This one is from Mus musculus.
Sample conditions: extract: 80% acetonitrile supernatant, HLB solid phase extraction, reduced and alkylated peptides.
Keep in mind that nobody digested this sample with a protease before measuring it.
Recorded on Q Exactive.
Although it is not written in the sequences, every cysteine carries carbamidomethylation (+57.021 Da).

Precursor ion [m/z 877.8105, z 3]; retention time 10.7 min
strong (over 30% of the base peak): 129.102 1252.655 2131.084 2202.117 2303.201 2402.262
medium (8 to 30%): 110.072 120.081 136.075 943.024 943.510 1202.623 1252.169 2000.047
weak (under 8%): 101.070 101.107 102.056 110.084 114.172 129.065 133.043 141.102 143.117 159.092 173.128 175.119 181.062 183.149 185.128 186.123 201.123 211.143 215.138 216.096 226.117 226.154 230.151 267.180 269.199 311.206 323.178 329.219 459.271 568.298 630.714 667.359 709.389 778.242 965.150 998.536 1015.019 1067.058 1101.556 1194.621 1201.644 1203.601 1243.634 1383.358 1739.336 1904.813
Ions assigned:
| m/z | ion |
|---|---|
| 101.070 | Imm-Q |
| 101.107 | a1 |
| 120.081 | Imm-F |
| 136.075 | Imm-Y |
| 173.128 | int(TV-CO) |
| 185.128 | int(AL) |
| 201.123 | int(TV) |
| 215.138 | int(TL) |
| 230.151 | b2 |
| 311.206 | b3-H2O |
| 329.219 | b3 |
| 943.024 | y17^2 |
| 1194.621 | y11-NH3 |
| 1201.644 | y22^2 |
| 1243.634 | y23-NH3^2 |
| 1252.169 | y23^2 |
| 2000.047 | y18 |
| 2131.084 | y19 |
| 2202.117 | y20 |
| 2303.201 | y21 |
| 2402.262 | y22 |
Best match: KTVTAMDVVYALKRQGRTLYGFGG
Confidence: very likely, 90%
Other possibilities: none
Chemical formula: C118H191N33O33S
Backbone bonds with an ion: 7 of 23
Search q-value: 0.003
Neutral mass: 2630.410 Da
Order taken from the database: V8-G24